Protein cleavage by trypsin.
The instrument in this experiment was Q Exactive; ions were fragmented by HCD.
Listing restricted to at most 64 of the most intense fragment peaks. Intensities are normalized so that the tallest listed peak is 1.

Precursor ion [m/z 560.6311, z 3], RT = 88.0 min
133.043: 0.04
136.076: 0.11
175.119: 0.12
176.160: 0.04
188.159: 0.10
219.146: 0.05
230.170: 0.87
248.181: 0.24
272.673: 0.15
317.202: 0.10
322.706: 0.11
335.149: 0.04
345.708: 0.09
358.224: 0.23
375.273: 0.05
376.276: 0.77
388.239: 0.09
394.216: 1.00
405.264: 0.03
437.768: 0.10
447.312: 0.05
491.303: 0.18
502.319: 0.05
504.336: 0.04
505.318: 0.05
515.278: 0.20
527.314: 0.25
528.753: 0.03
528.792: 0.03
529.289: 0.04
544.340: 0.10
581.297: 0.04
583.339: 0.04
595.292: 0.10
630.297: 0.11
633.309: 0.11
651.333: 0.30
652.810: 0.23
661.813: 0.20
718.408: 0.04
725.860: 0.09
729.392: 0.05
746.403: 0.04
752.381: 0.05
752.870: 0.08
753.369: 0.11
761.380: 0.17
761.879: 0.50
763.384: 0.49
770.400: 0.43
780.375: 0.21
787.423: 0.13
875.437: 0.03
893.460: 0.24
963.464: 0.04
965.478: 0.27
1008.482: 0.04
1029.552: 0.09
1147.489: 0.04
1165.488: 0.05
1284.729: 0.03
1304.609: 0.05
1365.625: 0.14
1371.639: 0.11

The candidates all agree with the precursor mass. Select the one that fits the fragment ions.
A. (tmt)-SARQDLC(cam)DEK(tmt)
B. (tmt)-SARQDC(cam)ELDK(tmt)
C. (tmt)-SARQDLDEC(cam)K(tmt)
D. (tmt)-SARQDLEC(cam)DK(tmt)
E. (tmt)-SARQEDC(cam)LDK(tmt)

Candidate D: (tmt)-SARQDLEC(cam)DK(tmt). For the b and y ions, the match counts are 13 for A, 13 for B, 12 for C, 17 for D and 10 for E.

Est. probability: 0.99
Peaks accounted for:
C(cam) immonium 133.043
intact tag 230.170
b3++ 272.673
b1+ 317.202
y1+ 376.276
b2+ 388.239
b5++ 394.216
y2+ 491.303
b7++ 515.278
b3-NH3+ 527.314
b3+ 544.340
b8++ 595.292
y3+ 651.333
b9++ 652.810
b5-NH3+ 770.400
y4+ 780.375
b5+ 787.423
y5+ 893.460
y6+ 1008.482
b7+ 1029.552
b9+ 1304.609